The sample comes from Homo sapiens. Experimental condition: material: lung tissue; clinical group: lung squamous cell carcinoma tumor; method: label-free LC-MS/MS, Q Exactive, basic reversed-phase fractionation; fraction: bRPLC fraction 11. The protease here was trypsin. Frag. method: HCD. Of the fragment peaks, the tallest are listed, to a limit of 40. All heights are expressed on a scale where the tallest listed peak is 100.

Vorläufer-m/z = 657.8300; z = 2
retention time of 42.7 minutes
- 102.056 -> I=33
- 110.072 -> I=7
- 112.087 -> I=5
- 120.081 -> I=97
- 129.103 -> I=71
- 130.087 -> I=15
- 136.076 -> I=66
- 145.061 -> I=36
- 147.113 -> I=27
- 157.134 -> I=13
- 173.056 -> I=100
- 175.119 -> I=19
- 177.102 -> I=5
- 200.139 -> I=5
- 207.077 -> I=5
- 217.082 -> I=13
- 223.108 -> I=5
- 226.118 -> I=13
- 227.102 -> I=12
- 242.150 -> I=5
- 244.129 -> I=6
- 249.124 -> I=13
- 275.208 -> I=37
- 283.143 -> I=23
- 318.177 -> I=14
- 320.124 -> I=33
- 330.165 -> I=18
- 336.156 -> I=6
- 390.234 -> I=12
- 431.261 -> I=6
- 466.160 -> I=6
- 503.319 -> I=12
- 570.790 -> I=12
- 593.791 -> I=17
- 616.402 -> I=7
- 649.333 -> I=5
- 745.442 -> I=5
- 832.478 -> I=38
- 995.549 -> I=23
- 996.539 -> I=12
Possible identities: {"(+43.01)-EFYSEILDKK": "99%"}
PTMs: carbamylation on the N-terminus | Chemical formula: C60H91N13O20 | Mass error: -3.7 ppm | Share of listed intensity explained: 76% | Protein: Large ribosomal subunit protein bL28m (MRPL28, Q13084)
Identified fragments: 102.056 -> imm E | 120.081 -> imm F | 129.103 -> y1-H2O | 130.087 -> y1-NH3 | 136.076 -> imm Y | 145.061 -> a1 | 147.113 -> y1 | 173.056 -> b1 | 217.082 -> int SE | 244.129 -> int DK | 275.208 -> y2 | 320.124 -> b2 | 330.165 -> int SEI | 390.234 -> y3 | 503.319 -> y4 | 616.402 -> y5 | 745.442 -> y6 | 832.478 -> y7 | 995.549 -> y8